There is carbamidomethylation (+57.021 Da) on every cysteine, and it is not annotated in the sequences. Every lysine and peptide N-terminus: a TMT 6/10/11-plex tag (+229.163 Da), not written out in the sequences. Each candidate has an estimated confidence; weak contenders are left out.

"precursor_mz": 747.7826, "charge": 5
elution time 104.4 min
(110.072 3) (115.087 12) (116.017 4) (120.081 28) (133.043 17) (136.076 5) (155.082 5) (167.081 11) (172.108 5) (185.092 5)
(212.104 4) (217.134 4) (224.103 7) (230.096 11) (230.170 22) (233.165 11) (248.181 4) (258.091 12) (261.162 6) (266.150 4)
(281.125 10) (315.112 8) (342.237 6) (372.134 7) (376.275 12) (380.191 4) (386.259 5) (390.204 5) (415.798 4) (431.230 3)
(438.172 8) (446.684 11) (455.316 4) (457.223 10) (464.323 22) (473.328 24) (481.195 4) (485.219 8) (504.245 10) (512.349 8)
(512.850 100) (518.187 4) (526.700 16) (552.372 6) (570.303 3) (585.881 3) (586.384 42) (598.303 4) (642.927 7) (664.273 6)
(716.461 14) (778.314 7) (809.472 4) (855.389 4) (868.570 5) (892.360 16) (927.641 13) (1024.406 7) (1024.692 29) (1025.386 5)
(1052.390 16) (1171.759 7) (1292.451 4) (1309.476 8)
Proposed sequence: CNCNNCPCPGCGLLGGPSVFIFPPKPK
Confidence: 0.99
Runners-up: n/a
Modifications: only the fixed ones
Elemental formula: C155[13C]12H263N40[15N]3O43S5
Theoretical neutral mass: 3733.8632 Da
Mass error: +3.6 ppm
Share of listed intensity explained: 77%
Cleavages seen: 15 of 26
Precursor neutral mass: 3733.877 Da
Ion assignments:
m/z 120.081: imm(F)
m/z 133.043: imm(C(cam))
m/z 155.082: internal PG
m/z 167.081: internal PS-H2O
m/z 185.092: internal PS
m/z 212.104: internal GGP
m/z 230.096: internal CP-CO
m/z 230.170: cleaved tag
m/z 233.165: internal FI-CO
m/z 258.091: internal CP
m/z 261.162: internal FI
m/z 315.112: internal CPG
m/z 342.237: y(5)+++
m/z 372.134: internal NCP
m/z 376.275: y(1)
m/z 390.204: b(1)
m/z 415.798: y(3)++
m/z 431.230: internal PSVF
m/z 455.316: y(2)-H2O
m/z 464.323: y(4)++
m/z 473.328: y(2)
m/z 485.219: internal PGCGL
m/z 504.245: b(2)
m/z 512.850: y(5)++
m/z 552.372: internal PPK
m/z 586.384: y(6)++
m/z 598.303: internal PGCGLL
m/z 642.927: y(7)++
m/z 664.273: b(3)
m/z 716.461: y(8)++
m/z 778.314: b(4)
m/z 809.472: y(19)+++
m/z 892.360: b(5)
m/z 927.641: y(4)
m/z 1024.692: y(5)
m/z 1052.390: b(6)
m/z 1171.759: y(6)
m/z 1292.451: b(8)-NH3
m/z 1309.476: b(8)

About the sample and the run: The specimen is from Canis lupus familiaris. The sample: material: blood plasma. Enzymatic digestion was performed using trypsin. Analysis was carried out on Q Exactive Plus.